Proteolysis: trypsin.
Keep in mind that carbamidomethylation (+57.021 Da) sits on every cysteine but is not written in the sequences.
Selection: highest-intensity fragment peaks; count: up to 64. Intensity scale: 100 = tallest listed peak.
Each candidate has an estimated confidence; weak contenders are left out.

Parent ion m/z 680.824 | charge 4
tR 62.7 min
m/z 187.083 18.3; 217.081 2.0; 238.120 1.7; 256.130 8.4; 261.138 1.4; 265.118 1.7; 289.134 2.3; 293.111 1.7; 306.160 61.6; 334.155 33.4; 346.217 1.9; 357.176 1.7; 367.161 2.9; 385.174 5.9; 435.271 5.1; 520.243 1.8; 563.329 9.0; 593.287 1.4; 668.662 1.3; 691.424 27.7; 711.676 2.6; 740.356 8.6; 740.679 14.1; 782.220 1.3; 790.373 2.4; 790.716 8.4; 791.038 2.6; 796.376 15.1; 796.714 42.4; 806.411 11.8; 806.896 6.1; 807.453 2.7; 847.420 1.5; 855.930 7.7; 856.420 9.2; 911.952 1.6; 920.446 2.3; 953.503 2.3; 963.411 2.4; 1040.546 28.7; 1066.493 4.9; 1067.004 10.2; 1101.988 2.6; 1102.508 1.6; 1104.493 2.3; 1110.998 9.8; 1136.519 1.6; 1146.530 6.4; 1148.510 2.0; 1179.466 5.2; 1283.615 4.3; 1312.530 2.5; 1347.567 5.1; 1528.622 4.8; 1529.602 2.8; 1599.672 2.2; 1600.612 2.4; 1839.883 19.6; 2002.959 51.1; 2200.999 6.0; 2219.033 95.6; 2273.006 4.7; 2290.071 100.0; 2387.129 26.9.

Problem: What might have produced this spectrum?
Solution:
#1 FWPASEYEVGRDQDSFDKQFLR, secure

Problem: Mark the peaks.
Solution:
m/z 217.08: int. SE
m/z 238.12: int. PAS-H2O
m/z 256.13: int. PAS
m/z 265.12: int. EY-CO
m/z 293.11: int. EY
m/z 306.16: a2
m/z 334.16: b2
m/z 346.22: y5 2+
m/z 385.17: int. PASE
m/z 435.27: y3
m/z 563.33: y4
m/z 691.42: y5
m/z 740.36: y18 3+
m/z 796.38: y20 3+
m/z 806.41: y13 2+
m/z 847.42: y14-NH3 2+
m/z 855.93: y14 2+
m/z 911.95: y15-NH3 2+
m/z 920.45: y15 2+
m/z 953.50: y7
m/z 1040.55: y8
m/z 1066.49: y17 2+
m/z 1067.00: y17 2+ 13C
m/z 1136.52: y19-H2O 2+
m/z 1148.51: b10-H2O
m/z 1283.62: y10
m/z 1839.88: y15
m/z 2002.96: y16
m/z 2201.00: y18-H2O
m/z 2219.03: y18
m/z 2273.01: y19-NH3
m/z 2290.07: y19
m/z 2387.13: y20

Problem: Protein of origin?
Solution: Phosphoribosylaminoimidazole-succinocarboxamide synthase (SMACR_02892, A0A8S8ZIL8), residues 239 to 260.

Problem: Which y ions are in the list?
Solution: y3, y4, y5, y7, y8, y10, y13, y14, y15, y16, y17, y18, y19 and y20.